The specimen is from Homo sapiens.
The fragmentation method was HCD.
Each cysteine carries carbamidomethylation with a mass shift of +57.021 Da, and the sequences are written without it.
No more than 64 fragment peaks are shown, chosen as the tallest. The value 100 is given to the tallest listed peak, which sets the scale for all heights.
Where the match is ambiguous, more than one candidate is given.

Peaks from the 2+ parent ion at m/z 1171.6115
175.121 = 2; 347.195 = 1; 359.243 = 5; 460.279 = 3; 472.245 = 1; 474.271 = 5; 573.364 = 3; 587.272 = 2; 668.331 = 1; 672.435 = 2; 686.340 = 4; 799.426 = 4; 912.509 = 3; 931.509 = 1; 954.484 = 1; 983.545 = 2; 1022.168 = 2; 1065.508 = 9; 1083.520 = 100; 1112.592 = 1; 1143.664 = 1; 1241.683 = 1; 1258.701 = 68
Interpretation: EDWDIISPKDVIGSDVLLAEK
Confidence in the match: probable, 90%
Could also be: none
Mods: none
From protein: TBC1 domain family member 25 (TBC1D25, Q3MII6)
Position in protein: 134-154
Species: Homo sapiens
Neutral mass: 2341.208 Da
Explained peaks: y12 = 1258.70; y5 = 573.36; y4 = 460.28; y6 = 672.44; y9 = 931.51; y12-NH3 = 1241.68; y11 = 1143.66; y3 = 347.20